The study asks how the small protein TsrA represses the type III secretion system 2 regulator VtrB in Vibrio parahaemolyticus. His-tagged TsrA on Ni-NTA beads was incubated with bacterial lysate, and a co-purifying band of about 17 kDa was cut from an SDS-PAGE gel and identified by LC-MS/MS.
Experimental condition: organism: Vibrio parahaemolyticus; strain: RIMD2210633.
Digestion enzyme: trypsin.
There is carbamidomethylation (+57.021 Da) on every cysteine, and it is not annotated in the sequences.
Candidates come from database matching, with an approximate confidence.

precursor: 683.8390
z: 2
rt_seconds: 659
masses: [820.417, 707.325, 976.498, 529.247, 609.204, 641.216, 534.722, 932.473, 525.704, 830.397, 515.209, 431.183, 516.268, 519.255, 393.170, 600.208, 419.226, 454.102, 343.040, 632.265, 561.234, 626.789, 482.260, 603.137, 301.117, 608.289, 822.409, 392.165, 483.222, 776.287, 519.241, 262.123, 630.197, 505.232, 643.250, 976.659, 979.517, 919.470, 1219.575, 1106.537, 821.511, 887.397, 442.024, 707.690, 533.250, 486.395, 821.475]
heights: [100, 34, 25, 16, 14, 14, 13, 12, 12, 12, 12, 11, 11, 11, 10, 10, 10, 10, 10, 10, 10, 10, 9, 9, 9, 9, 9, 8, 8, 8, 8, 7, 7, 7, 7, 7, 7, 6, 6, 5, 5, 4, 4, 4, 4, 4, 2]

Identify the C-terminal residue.
Arginine (R)

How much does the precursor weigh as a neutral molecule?
Take the m/z, subtract 1.00728, multiply what remains by 2, and you get 1365.663 Da.

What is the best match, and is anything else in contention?
FGGEGVITTENSR
Reliability: very high, 99%
Close rivals: n/a

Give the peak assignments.
ion	m/z
y7	820.42
y6	707.33
y9	976.50
b6-H2O	529.25
b3	262.12
y4	505.23
y8	919.47
y12	1219.58

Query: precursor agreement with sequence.
The deviation from the calculated m/z of 683.8335 is +8.0 ppm.

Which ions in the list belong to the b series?
b3.

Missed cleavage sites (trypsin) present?
Count: 0.